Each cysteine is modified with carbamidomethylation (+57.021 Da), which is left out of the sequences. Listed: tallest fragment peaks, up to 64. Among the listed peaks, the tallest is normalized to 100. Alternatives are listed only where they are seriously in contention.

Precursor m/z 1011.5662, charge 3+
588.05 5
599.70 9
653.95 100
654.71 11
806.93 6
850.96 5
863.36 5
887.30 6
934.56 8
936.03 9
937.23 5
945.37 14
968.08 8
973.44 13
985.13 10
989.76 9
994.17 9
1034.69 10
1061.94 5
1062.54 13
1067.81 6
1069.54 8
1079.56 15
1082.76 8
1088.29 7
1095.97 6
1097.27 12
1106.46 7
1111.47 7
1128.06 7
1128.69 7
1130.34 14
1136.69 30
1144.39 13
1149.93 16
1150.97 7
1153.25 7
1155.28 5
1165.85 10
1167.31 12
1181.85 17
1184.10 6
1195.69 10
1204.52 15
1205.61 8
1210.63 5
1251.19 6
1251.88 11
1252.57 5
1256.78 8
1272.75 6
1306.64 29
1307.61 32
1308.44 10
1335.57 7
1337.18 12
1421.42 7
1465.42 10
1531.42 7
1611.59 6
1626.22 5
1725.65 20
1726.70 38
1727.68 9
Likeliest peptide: IVAVIGAVVDVQFDEGLPPILNALEVQGR as its M+1 isotope
Estimated confidence: tentative
Assigned peaks: 653.95 = y12 2+; 1136.69 = a12; 1306.64 = y12; 1204.52 = y22 2+; 1337.18 = b26 2+; 1195.69 = y22-H2O 2+; 989.76 = y18-H2O 2+; 934.56 = y17 2+; 806.93 = b16 2+; 1155.28 = y21 2+

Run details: The protease here was trypsin. Spectra were acquired by CID fragmentation. The fragment scans are low resolution (about ±0.5 m/z).